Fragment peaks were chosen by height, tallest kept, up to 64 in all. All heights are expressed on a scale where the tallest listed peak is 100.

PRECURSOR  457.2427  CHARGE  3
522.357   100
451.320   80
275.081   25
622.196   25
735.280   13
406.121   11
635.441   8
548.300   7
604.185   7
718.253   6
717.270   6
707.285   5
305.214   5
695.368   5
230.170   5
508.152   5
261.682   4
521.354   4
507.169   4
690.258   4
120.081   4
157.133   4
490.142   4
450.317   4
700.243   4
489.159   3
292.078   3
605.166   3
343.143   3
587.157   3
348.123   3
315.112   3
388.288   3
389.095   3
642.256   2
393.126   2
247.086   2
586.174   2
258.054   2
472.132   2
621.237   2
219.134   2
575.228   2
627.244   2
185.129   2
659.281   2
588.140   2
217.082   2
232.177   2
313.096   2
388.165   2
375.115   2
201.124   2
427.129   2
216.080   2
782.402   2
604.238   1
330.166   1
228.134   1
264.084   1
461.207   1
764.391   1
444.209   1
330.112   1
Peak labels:
- 157.133: int. LA-CO
- 185.129: int. LA
- 217.082: int. TD
- 247.086: a_2
- 258.054: b_2-NH3
- 261.682: y_2(2+)
- 264.084: int. C(cam)M-CO
- 275.081: b_2
- 292.078: int. C(cam)M
- 305.214: whole tag
- 330.112: int. MTD-H2O
- 330.166: int. TDL
- 348.123: int. MTD
- 375.115: int. C(cam)MT-H2O
- 389.095: b_3-NH3
- 393.126: int. C(cam)MT
- 406.121: b_3
- 451.320: y_1
- 461.207: int. MTDL
- 489.159: b_4-H2O
- 490.142: b_4-NH3
- 507.169: b_4
- 508.152: int. C(cam)MTD
- 522.357: y_2
- 604.185: b_5-H2O
- 605.166: b_5-NH3
- 622.196: b_5
- 635.441: y_3
- 707.285: a_6
- 717.270: b_6-H2O
- 718.253: b_6-NH3
- 735.280: b_6
Candidate: NC(cam)MTDLLAK(tmtpro)
Reliability: 99%
Modified residues: carbamidomethylation on C2 and a TMTpro tag on K9
Matched intensity: 80%
Cleavages seen: 7 of 8
Protein match: Receptor expression-enhancing protein 5 (Reep5, Q60870)
Position in protein: 13-21
Protein's organism: Mus musculus
Observed mass: 1368.706 Da
Order taken from the database: N1-C2

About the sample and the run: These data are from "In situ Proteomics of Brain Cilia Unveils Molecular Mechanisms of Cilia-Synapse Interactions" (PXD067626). Sample from Mus musculus. Sample conditions: extract: streptavidin-enriched biotinylated proteins; fraction: fraction 4. Proteolysis was carried out with trypsin. The technique used to fragment the peptides was HCD.